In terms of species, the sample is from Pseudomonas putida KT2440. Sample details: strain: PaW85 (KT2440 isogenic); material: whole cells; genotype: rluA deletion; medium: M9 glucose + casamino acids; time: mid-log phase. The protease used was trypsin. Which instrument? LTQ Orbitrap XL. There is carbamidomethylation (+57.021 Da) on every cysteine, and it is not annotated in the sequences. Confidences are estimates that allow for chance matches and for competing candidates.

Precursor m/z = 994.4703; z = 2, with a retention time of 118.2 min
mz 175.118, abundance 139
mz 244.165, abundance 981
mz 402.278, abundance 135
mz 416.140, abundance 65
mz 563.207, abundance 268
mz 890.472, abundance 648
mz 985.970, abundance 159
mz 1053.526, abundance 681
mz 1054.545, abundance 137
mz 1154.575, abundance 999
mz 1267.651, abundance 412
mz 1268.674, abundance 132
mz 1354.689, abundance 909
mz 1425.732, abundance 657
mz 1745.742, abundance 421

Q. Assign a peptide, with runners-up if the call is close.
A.
* ADDNFASLTYGQTSDKVR | almost certain

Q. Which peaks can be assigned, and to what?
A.
mz,ion
175.118,y1
402.278,y3
416.140,b4
563.207,b5
890.472,y8
1053.526,y9
1154.575,y10
1267.651,y11
1354.689,y12
1425.732,y13

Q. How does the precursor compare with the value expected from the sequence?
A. The expected m/z is 994.4714, making the error -1.1 ppm.

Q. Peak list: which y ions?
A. y1, y3, y8, y9, y10, y11, y12 and y13.

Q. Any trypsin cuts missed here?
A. The missed-cleavage count is 1, with no cut after K16.

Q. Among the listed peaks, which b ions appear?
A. b4 and b5.